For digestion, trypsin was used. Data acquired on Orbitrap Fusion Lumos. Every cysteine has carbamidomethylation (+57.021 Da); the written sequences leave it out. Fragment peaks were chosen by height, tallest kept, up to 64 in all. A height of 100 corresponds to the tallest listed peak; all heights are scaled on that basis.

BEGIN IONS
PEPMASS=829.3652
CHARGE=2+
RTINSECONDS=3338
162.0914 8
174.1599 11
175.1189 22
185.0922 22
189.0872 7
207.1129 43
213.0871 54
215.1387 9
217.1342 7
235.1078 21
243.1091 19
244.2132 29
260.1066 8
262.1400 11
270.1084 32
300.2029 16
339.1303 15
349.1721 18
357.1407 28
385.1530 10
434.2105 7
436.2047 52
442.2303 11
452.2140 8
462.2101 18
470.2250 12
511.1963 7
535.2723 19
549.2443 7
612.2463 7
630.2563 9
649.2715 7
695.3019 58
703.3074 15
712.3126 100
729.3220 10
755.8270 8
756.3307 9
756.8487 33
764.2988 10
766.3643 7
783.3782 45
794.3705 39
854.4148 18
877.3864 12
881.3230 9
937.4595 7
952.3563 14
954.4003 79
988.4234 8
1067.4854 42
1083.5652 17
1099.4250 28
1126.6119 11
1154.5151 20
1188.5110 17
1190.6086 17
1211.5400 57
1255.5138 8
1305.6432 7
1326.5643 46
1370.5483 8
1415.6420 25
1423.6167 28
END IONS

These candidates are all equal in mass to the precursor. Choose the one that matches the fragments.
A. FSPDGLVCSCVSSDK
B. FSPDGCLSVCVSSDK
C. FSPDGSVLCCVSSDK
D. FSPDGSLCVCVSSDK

D (FSPDGSLCVCVSSDK).

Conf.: 0.99
Peak assignments:
y13(2+) 712.3126
y8 954.4003
y6 695.3019
y11 1211.5400
int PD 213.0871
y4 436.2047
y12 1326.5643
a2 207.1129
y9 1067.4854
y7 794.3705
int PDG 270.1084
int SPDG 357.1407
y13 1423.6167
int SP 185.0922
b2 235.1078
y10 1154.5151
y5 535.2723
y3 349.1721
y13-H2O(2+) 703.3074
int PDGSL 470.2250
y2 262.1400
int PDGSLC 630.2563
y14(2+) 13C 756.3307
y14(2+) 755.8270
int CV 260.1066
Probable co-eluting peptide: TSVDGVFACGDVCDR (2+, m/z 829.35): y1 175.1189, b2 189.0872, y4 549.2443, y7 881.3230, y8 952.3563, y9 1099.4250, y11 1255.5138, y12 1370.5483